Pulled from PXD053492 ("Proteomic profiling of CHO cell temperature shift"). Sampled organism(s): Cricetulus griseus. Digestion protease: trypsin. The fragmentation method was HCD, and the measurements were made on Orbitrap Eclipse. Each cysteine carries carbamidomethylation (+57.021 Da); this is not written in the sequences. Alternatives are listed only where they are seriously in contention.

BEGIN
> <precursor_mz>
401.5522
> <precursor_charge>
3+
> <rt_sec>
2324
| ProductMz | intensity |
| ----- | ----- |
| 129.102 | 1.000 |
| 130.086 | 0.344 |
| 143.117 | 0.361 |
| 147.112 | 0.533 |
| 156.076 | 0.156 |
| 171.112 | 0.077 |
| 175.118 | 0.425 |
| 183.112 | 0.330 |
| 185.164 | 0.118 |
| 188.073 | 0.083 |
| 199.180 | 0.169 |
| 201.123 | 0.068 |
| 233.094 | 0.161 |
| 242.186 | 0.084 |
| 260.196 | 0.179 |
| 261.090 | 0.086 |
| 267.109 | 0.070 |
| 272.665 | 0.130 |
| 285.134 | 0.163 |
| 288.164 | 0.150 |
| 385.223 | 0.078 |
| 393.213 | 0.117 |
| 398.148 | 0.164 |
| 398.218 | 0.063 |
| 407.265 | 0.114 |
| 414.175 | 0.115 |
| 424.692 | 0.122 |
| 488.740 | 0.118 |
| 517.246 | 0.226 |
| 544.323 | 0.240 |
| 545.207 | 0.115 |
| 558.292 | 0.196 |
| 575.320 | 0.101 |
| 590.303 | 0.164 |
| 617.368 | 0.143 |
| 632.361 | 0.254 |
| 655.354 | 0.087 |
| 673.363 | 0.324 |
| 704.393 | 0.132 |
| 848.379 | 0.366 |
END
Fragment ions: 147.112 (y1); 848.379 (y7); 424.692 (y7(2+)); 488.740 (y8(2+)); 129.102 (y1-H2O); 130.086 (y1-NH3); 199.180 (a2)
Peptide call: LLKPECSLDK
Confidence in the match: 0.85
Also possible: something else (0.15)
Calculated mass: 1201.6377 Da
Mass error: -2.4 ppm
Explained intensity: 33%
Bonds covered: 3 of 9
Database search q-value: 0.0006
Measured neutral mass: 1201.635 Da
Residues the ladder does not order: P4-D9